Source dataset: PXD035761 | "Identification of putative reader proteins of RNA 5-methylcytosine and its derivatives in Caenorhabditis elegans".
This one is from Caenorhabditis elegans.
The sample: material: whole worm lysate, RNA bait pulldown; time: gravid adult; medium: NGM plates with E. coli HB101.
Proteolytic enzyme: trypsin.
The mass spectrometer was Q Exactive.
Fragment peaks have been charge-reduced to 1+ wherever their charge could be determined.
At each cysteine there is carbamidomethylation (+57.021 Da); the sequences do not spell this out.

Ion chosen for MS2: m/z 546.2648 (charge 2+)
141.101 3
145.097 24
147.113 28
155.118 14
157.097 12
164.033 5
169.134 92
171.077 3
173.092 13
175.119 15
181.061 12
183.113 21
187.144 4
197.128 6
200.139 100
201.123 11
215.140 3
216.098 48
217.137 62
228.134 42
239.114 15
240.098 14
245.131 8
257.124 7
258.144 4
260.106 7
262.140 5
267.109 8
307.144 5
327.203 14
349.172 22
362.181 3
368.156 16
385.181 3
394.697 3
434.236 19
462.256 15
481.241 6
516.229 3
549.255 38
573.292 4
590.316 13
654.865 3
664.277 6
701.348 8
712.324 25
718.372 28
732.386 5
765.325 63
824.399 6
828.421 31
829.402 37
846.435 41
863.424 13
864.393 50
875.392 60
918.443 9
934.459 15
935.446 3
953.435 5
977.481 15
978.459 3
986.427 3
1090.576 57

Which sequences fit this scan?
NLVTDGSEEK
Confidence in the match: 99%

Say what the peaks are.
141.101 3 ?
145.097 24 ?
147.113 28 y1
155.118 14 ?
157.097 12 ?
164.033 5 ?
169.134 92 ?
171.077 3 ?
173.092 13 ?
175.119 15 ?
181.061 12 ?
183.113 21 ?
187.144 4 ?
197.128 6 ?
200.139 100 a2
201.123 11 ?
215.140 3 ?
216.098 48 ?
217.137 62 ?
228.134 42 b2
239.114 15 ?
240.098 14 ?
245.131 8 ?
257.124 7 ?
258.144 4 y2-H2O
260.106 7 ?
262.140 5 ?
267.109 8 ?
307.144 5 ?
327.203 14 b3
349.172 22 ?
362.181 3 ?
368.156 16 ?
385.181 3 ?
394.697 3 ?
434.236 19 ?
462.256 15 ?
481.241 6 ?
516.229 3 ?
549.255 38 y5
573.292 4 ?
590.316 13 ?
654.865 3 ?
664.277 6 y6
701.348 8 ?
712.324 25 ?
718.372 28 ?
732.386 5 ?
765.325 63 y7
824.399 6 ?
828.421 31 ?
829.402 37 ?
846.435 41 ?
863.424 13 ?
864.393 50 y8
875.392 60 ?
918.443 9 ?
934.459 15 ?
935.446 3 ?
953.435 5 ?
977.481 15 y9
978.459 3 ?
986.427 3 ?
1090.576 57 ?